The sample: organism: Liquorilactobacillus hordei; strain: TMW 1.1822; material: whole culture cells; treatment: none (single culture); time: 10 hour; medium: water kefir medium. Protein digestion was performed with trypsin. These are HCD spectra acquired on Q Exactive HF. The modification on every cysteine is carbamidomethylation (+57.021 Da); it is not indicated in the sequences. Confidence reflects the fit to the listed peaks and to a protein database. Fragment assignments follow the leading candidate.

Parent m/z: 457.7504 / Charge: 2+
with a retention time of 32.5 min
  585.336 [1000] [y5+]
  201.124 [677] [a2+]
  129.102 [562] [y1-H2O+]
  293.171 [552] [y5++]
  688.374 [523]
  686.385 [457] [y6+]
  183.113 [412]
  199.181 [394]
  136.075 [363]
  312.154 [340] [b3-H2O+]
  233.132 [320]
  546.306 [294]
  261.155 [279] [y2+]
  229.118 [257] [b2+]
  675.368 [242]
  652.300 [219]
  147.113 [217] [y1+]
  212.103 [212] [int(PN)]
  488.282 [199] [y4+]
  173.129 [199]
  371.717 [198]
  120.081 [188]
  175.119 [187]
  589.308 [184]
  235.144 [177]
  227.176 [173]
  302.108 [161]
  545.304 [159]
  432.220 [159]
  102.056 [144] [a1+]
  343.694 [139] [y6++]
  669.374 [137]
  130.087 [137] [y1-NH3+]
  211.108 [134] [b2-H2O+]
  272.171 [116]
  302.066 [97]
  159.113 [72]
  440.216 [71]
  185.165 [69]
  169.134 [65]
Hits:
1. EVTPNINK [0.99]
Modified residues: none
Molecular formula: C39H67N11O14
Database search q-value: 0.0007
Measured neutral mass: 913.486 Da
Residues the ladder does not order: E1-V2, N5-I6